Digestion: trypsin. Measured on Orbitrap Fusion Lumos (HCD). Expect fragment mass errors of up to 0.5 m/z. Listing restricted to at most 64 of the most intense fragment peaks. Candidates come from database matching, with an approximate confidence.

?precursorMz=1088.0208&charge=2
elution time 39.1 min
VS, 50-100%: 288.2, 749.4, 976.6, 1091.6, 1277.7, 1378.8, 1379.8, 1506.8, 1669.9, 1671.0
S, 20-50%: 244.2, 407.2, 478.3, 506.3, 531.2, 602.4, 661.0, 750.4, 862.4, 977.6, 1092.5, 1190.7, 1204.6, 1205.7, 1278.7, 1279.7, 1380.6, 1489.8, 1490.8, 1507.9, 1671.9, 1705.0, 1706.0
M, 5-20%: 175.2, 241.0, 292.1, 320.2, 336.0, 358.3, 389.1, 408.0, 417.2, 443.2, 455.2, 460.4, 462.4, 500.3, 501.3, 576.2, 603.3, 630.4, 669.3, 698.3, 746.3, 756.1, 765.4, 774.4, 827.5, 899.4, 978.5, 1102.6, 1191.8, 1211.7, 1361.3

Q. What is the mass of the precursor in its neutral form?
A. 2174.027 Da [(m/z − 1.00728) × 2].

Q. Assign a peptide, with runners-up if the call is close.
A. ADYGVYQTSVDNIFAAGDIR
Match probability: 0.99

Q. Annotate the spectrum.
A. y1 (175.2), y2 (288.2), b4-H2O (389.1), b4 (407.2), b4 M+1 (408.0), y4-NH3 (443.2), y4 (460.4), a5 (478.3), b5 (506.3), y5 (531.2), y6 (602.4), y6 M+1 (603.3), y12-H2O++ (630.4), b6 (669.3), y7 (749.4), y7 M+1 (750.4), y8 (862.4), y9 (976.6), y9 M+1 (977.6), y10 (1091.6), y10 M+1 (1092.5), y11 (1190.7), y11 M+1 (1191.8), y12 (1277.7), y12 M+1 (1278.7), y13 (1378.8), y13 M+1 (1379.8), y14 (1506.8), y14 M+1 (1507.9), y15 (1669.9), y15 M+1 (1671.0)

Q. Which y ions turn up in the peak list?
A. y1, y2, y4, y5, y6, y7, y8, y9, y10, y11, y12, y13, y14 and y15.

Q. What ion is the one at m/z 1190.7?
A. m/z 1190.7 is y11: the last 11 residues (VDNIFAAGDIR), charge 1+.

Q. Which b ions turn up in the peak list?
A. b4, b5 and b6.